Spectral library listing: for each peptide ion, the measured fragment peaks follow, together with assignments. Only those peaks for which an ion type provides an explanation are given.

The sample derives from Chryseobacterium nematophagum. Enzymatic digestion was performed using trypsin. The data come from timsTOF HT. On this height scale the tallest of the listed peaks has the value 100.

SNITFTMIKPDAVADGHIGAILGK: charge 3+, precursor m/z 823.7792
* mass=2469.325, height=100 precursor
* mass=2155.161, height=22 y21
* mass=2054.114, height=15 y20
* mass=1907.042, height=11 y19
* mass=1805.995, height=5 y18
* mass=1433.776, height=5 y15
* mass=1561.873, height=5 y16
* mass=1051.589, height=3 y11
* mass=1798.882, height=2 b17
* mass=865.528, height=2 y9
* mass=671.447, height=2 y7
* mass=416.216, height=2 b4
* mass=1911.974, height=2 b18
* mass=1027.547, height=2 y20²⁺
* mass=908.453, height=2 b8
* mass=398.205, height=2 b4-H2O
* mass=837.982, height=1 y17²⁺
* mass=2323.220, height=1 b23
* mass=545.269, height=1 b5-H2O
* mass=777.359, height=1 b7-H2O
* mass=558.358, height=1 y6
* mass=795.367, height=1 b7
* mass=2382.283, height=1 y23
* mass=664.333, height=1 b6
* mass=1221.693, height=1 y13
Posterior probability: 99%

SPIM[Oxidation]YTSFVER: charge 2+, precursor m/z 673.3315
* mass=901.440, height=100 y7
* mass=738.380, height=84 y6
* mass=1258.616, height=69 y10
* mass=1048.475, height=63 y8
* mass=984.482, height=60 y8-CH4SO
* mass=1097.565, height=42 y9-CH4SO
* mass=445.217, height=28 b4
* mass=637.331, height=25 y5
* mass=608.272, height=20 b5
* mass=1161.555, height=13 y9
Posterior probability: 99%

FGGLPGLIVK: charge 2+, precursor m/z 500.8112
* mass=626.425, height=100 y6
* mass=853.551, height=33 y9
* mass=796.528, height=16 y8
* mass=381.250, height=13 internal LPGL
* mass=262.118, height=10 b3
* mass=480.317, height=8 internal PGLIV
* mass=529.368, height=6 y5
* mass=739.511, height=5 y7
* mass=359.266, height=3 y3
* mass=268.166, height=3 internal GLP
* mass=642.361, height=3 b7
* mass=205.099, height=1 b2
Posterior probability: 99%

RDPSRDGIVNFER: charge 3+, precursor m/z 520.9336
* mass=1560.792, height=100 precursor
* mass=1289.654, height=5 y11
* mass=645.337, height=5 y11²⁺
* mass=1386.685, height=4 b12
* mass=834.446, height=2 y7
* mass=767.347, height=2 b7-NH3
* mass=565.271, height=2 y4
* mass=664.347, height=1 y5
* mass=514.932, height=1 precursor-H2O³⁺
* mass=555.788, height=1 b10²⁺
* mass=777.432, height=1 y6
* mass=702.845, height=1 y12²⁺
* mass=1369.647, height=1 b12-NH3
Posterior probability: 99%

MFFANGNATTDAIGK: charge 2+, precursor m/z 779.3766
* mass=1061.524, height=100 y11
* mass=1132.561, height=88 y12
* mass=1279.632, height=75 y13
* mass=947.482, height=71 y10
* mass=776.415, height=39 y8
* mass=426.186, height=38 b3
* mass=705.380, height=31 y7
* mass=890.461, height=28 y9
* mass=1262.607, height=24 y13-NH3
* mass=279.117, height=24 b2
* mass=1426.705, height=18 y14
* mass=1115.537, height=17 y12-NH3
* mass=604.334, height=15 y6
* mass=251.122, height=13 a2
* mass=497.226, height=13 b4
* mass=836.341, height=10 b8-NH3
* mass=714.355, height=10 y14²⁺ iso1
* mass=770.369, height=9 precursor-H2O²⁺
* mass=651.262, height=9 b6-NH3
* mass=853.365, height=9 b8
* mass=388.257, height=9 y4
* mass=611.267, height=8 b5
* mass=594.239, height=8 b5-NH3
* mass=713.857, height=8 y14²⁺
* mass=503.285, height=8 y5
* mass=317.219, height=7 y3
* mass=1408.687, height=6 y14-H2O
* mass=1170.490, height=6 b11
* mass=333.156, height=4 internal FAN
Posterior probability: 99%